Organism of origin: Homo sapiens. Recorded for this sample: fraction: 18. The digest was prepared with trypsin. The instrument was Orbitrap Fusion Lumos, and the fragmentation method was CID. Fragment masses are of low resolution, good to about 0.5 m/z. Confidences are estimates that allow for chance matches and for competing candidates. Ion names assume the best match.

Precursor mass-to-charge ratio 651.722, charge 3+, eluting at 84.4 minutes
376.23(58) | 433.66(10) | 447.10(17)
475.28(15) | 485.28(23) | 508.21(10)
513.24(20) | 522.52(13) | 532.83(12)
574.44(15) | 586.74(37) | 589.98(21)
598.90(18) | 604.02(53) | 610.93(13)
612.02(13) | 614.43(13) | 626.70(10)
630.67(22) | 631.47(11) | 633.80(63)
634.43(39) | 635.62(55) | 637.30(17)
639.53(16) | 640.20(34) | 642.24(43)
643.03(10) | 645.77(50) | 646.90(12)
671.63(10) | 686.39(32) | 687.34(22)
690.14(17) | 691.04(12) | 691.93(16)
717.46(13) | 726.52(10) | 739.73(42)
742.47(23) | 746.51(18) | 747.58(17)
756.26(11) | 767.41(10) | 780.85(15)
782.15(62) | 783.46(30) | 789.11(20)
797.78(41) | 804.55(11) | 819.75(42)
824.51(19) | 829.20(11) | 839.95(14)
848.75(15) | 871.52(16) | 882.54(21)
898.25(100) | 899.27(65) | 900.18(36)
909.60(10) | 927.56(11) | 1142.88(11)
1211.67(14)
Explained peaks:
  376.23 y1+
  742.47 y5+
  871.52 y6+
  671.63 y11++
  756.26 y13++
  726.52 b5+
  783.46 b6+
  882.54 b7+
  1211.67 b10+
  485.28 b8++ or a3+
  513.24 y2+ or b3+
  614.43 y3+ or y10++
  645.77 precursor-H2O+++
Putative peptide: [TMT6plex]-VLAVNGVSLEGATHK[TMT6plex]
Assignment confidence: 99%
Modifications: a TMT 6/10/11-plex tag on the N-terminus and a TMT 6/10/11-plex tag on K15
Theoretical neutral mass: 1952.1461 Da
Source protein: Tyrosine-protein phosphatase non-receptor type 13 (PTPN13, Q12923)
Residues: 1418-1432
Species: Homo sapiens
Observed mass: 1952.144 Da
Residues the ladder does not order: V1-L2, A3-V4, S8-L9, G11-H14